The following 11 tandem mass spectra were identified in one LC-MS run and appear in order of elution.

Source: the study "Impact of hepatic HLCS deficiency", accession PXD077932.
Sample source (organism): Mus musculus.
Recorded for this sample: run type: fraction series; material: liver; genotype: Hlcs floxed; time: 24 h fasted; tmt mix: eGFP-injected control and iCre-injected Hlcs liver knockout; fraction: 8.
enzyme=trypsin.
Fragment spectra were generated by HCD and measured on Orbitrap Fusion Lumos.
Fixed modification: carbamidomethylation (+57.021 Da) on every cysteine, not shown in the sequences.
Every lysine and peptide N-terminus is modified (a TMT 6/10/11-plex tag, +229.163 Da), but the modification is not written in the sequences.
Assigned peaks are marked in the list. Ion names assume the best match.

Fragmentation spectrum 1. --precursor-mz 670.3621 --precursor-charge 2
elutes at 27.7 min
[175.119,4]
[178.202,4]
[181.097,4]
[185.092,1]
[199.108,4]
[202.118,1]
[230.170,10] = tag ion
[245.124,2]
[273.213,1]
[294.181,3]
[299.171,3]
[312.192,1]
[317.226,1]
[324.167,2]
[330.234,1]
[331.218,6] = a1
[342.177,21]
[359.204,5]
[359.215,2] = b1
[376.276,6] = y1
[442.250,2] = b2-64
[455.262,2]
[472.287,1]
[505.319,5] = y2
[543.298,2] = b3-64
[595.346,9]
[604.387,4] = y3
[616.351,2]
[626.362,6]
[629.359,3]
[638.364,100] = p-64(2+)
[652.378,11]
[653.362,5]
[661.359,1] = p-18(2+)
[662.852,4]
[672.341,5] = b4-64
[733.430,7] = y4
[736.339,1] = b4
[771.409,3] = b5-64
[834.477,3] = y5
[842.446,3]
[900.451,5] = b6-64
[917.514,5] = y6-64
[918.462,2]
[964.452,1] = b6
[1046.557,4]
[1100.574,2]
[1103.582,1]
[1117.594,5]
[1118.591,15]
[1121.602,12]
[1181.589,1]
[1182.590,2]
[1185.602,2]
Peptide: EM(+15.99)TEVEK (confidence 90%)

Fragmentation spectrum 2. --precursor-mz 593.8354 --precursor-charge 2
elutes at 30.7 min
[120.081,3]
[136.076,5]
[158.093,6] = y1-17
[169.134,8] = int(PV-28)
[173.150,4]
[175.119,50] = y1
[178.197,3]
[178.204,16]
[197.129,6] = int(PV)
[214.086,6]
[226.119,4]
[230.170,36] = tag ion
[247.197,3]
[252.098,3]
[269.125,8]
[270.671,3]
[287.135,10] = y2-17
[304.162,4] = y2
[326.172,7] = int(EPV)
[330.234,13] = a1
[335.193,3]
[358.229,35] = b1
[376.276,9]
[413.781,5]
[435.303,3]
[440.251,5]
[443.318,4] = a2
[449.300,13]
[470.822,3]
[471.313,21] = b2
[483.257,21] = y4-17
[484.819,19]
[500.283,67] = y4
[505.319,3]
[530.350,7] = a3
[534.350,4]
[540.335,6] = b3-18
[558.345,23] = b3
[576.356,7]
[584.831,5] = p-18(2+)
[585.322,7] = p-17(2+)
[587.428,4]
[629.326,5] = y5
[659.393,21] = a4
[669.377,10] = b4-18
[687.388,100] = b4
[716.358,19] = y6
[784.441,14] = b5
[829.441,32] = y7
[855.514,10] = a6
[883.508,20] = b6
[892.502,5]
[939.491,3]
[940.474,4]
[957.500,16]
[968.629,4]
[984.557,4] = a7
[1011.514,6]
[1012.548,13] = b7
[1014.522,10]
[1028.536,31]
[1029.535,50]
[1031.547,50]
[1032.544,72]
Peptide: QLSEPVER (confidence 99%)

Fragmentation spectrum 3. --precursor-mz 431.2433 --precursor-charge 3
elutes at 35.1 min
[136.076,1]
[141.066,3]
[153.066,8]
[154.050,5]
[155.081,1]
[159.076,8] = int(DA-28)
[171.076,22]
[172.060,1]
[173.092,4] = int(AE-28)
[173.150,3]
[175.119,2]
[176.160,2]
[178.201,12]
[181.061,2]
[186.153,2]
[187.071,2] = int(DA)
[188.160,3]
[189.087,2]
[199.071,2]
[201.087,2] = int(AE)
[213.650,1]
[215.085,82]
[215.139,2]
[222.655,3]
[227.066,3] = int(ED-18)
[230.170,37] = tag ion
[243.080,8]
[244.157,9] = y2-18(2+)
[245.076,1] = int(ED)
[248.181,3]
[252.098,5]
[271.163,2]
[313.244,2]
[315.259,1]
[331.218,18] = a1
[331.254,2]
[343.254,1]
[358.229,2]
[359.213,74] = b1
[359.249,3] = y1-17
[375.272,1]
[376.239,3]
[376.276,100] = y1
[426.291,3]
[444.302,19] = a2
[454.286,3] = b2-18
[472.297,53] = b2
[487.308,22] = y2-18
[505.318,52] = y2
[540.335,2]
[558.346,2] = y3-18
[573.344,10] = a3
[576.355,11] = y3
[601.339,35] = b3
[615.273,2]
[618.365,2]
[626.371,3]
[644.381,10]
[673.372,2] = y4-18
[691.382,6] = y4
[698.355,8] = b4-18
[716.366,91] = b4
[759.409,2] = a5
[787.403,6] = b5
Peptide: EIEDAEK (confidence 95%)

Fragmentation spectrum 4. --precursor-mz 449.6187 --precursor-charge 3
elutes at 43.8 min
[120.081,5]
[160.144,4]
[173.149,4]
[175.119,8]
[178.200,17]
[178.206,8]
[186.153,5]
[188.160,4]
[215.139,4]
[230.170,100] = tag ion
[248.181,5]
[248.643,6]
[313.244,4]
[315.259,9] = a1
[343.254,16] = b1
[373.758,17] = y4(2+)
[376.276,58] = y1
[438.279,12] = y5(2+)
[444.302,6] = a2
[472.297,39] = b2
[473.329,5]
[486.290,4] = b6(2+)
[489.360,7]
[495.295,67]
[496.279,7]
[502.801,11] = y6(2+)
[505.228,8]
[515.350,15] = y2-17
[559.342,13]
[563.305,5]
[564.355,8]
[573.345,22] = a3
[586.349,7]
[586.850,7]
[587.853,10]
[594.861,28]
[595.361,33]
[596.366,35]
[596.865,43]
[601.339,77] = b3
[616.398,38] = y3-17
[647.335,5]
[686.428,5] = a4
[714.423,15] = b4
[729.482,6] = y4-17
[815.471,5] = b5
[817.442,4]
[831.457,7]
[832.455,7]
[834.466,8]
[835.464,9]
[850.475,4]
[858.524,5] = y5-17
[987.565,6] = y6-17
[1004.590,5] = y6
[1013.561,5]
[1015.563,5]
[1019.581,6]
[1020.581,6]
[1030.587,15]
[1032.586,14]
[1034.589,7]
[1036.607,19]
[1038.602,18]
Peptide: IEEITRK (confidence 99%)

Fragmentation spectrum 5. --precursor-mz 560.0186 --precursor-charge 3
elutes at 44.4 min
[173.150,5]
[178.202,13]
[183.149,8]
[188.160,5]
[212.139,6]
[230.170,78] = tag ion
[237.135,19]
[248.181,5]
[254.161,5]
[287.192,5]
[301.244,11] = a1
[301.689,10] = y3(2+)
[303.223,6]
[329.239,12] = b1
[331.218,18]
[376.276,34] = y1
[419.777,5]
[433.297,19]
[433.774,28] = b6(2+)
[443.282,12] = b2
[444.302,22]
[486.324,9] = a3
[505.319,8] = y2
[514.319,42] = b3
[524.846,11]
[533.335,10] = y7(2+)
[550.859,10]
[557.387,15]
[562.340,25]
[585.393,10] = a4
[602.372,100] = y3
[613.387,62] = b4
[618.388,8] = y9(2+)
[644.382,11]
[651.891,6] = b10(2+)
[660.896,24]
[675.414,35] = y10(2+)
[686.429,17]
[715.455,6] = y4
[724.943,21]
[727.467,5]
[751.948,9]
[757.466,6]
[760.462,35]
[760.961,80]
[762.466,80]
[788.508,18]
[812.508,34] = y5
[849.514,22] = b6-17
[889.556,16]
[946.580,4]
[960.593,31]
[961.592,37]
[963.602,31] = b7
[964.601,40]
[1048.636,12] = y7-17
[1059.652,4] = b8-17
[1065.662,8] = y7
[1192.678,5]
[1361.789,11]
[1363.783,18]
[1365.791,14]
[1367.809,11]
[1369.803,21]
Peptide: VNAVPRPIPEK (confidence 99%)

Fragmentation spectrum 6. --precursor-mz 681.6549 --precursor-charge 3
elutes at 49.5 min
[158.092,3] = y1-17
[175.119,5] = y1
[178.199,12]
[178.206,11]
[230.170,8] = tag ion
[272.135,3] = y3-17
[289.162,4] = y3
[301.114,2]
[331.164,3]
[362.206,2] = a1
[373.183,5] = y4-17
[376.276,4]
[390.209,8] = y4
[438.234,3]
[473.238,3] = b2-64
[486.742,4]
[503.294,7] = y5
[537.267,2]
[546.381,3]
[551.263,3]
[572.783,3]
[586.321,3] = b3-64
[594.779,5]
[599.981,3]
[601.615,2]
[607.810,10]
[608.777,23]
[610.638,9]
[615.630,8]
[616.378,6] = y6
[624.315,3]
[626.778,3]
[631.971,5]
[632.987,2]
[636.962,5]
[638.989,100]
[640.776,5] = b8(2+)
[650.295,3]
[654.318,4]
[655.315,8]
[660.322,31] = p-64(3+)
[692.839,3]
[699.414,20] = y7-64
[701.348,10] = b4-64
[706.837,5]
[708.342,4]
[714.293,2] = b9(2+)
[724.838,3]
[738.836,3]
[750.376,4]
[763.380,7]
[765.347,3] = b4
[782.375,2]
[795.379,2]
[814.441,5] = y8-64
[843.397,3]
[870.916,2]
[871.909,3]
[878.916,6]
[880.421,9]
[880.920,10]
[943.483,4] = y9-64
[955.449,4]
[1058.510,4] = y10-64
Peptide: CM(+15.99)LDRDEDM(+15.99)LITGGR (confidence 90%)

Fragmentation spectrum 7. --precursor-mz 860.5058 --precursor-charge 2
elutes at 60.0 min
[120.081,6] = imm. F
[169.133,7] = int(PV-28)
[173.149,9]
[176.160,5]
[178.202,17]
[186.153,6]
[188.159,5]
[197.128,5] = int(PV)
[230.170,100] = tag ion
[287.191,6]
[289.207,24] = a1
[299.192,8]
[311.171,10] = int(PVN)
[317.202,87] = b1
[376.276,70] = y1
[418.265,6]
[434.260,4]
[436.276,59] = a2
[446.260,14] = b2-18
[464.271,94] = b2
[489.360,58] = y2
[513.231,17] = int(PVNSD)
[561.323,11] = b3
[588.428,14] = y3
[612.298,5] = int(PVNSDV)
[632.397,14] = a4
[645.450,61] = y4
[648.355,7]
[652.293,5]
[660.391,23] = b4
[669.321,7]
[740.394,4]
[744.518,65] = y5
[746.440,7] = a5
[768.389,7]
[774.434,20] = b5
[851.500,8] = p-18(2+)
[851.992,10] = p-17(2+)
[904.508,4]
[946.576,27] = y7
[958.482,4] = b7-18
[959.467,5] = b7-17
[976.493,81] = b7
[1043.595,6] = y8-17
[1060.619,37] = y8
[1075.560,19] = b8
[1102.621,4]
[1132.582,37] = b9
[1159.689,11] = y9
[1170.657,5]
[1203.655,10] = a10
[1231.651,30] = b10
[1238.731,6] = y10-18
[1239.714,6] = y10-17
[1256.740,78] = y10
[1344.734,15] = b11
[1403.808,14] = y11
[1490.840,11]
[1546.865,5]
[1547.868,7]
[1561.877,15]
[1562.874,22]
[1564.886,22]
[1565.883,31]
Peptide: SFPVNSDVGVLK (confidence 99%)

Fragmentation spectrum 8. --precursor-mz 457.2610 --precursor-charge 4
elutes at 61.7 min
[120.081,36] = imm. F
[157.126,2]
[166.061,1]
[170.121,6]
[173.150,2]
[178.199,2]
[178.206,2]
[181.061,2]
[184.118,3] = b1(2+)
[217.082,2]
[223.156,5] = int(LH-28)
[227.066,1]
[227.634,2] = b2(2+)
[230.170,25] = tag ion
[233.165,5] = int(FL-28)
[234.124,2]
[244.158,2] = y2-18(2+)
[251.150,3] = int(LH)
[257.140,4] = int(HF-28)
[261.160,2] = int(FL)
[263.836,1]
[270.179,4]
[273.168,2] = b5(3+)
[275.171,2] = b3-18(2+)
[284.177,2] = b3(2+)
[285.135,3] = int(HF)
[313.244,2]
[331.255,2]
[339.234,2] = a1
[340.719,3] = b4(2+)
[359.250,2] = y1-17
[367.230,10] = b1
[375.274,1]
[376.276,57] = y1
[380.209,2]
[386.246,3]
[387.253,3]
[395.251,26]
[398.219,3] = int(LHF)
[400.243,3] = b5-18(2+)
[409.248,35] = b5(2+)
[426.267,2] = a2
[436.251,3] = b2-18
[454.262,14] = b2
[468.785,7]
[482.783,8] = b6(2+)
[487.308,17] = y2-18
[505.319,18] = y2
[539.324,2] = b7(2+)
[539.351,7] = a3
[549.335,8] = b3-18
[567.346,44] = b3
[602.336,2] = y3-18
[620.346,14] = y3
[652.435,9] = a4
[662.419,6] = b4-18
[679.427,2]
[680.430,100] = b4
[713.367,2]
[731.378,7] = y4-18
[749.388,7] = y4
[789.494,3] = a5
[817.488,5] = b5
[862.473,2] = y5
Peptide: HSLLHFLEDEK (confidence 99%)

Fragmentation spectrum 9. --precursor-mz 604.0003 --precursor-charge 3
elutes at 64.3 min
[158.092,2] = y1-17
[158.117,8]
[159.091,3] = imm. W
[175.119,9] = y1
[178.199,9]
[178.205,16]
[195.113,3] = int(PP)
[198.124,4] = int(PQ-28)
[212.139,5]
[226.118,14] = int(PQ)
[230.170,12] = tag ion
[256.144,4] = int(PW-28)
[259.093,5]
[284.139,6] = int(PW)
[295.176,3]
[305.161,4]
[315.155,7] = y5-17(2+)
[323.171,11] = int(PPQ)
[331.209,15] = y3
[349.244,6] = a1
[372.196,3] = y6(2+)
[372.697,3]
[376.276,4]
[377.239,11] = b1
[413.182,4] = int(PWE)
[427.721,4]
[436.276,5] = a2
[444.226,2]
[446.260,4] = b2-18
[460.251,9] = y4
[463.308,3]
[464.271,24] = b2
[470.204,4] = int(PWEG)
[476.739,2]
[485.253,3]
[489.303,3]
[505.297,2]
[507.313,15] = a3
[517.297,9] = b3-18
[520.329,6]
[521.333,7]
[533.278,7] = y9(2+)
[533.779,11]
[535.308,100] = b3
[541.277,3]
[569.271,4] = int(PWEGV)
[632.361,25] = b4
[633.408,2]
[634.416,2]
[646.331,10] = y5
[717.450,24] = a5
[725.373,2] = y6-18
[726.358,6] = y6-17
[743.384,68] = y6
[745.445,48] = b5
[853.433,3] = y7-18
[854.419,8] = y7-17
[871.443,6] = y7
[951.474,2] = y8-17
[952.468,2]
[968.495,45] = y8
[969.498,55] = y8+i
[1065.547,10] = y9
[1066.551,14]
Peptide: FSAPLPPQPWEGVR (confidence 99%)

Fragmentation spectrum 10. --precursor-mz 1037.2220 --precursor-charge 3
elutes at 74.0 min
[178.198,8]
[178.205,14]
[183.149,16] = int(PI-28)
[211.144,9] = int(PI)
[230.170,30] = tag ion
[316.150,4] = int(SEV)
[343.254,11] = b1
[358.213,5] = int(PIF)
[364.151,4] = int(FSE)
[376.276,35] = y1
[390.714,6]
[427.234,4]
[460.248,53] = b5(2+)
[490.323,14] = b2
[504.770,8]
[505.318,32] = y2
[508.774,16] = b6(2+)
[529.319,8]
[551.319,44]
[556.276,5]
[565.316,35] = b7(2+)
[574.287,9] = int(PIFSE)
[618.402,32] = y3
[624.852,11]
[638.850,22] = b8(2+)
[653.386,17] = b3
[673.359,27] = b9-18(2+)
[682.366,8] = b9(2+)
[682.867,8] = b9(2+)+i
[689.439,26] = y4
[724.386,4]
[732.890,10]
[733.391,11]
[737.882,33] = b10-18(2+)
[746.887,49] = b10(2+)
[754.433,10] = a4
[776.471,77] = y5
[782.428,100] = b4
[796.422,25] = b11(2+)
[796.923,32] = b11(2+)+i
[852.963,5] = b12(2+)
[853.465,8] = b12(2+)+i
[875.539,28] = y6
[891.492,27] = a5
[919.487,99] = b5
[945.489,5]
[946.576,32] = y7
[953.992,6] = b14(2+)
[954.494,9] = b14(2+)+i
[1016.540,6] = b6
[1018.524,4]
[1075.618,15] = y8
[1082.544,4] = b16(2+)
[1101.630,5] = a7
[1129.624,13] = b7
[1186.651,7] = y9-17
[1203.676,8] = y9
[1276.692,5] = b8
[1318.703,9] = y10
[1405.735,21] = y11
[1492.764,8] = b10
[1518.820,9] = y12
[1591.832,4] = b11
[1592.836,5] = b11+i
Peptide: LFYEHPIFSEVISDQEAVSALEK (confidence 99%)

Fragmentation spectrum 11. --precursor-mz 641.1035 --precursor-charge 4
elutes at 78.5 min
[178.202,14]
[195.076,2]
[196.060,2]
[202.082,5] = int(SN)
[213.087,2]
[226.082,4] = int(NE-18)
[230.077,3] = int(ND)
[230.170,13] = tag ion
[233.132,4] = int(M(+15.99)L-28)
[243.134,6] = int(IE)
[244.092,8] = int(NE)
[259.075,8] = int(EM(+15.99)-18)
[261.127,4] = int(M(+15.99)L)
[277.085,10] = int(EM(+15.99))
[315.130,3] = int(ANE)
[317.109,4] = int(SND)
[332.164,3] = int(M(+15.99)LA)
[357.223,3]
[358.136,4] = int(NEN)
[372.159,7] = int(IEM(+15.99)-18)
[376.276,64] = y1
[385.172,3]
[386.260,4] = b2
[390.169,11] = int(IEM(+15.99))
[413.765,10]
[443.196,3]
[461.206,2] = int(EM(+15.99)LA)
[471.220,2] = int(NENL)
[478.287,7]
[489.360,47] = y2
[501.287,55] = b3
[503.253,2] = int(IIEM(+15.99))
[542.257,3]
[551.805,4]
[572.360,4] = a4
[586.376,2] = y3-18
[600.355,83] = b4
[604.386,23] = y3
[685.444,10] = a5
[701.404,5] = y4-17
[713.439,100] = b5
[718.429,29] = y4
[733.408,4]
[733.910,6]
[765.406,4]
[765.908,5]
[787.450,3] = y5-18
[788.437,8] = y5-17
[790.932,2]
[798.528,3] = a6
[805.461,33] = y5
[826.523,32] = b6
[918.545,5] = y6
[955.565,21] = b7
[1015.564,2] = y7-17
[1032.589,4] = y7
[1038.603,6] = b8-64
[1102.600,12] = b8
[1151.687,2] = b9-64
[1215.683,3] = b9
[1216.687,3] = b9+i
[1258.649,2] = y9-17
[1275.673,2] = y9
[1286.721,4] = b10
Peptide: GVDVIIEM(+15.99)LANENLSNDLK (confidence 99%)